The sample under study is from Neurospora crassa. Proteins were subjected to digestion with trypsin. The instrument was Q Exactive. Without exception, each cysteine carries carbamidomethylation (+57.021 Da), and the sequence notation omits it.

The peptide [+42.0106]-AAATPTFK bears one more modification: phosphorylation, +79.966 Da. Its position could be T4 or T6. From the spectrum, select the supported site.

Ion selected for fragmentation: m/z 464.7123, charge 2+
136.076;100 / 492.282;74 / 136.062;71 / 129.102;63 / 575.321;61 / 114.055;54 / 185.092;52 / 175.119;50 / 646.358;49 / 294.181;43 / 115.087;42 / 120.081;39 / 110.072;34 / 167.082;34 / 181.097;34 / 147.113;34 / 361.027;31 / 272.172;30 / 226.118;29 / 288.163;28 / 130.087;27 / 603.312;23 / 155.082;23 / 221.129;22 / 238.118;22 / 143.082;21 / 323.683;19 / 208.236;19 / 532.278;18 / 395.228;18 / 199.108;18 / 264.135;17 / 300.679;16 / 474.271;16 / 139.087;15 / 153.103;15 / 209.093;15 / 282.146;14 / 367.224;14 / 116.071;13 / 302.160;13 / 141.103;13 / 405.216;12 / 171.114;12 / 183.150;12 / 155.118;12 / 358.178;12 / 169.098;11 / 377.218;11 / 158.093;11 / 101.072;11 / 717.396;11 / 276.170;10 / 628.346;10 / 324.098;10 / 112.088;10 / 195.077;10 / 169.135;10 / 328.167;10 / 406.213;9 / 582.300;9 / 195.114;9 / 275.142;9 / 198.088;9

T4 accounts for y3 at 395.228 and y4 at 492.282, which T6 cannot do. The position is T4, as in [+42.0106]-AAAT[+79.9663]PTFK.

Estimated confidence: 99%
Ion assignments: 114.055: b1, 120.081: F immonium, 129.102: y1-18, 130.087: y1-17, 147.113: y1, 167.082: b2-18, 185.092: b2, 238.118: b3-18, 276.170: y2-18, 288.163: y5-98^2, 294.181: y2, 323.683: y6-98^2, 324.098: int(AAT[+79.9663]), 377.218: y3-18, 395.228: y3, 474.271: y4-18, 492.282: y4, 575.321: y5-98, 646.358: y6-98, 717.396: y7-98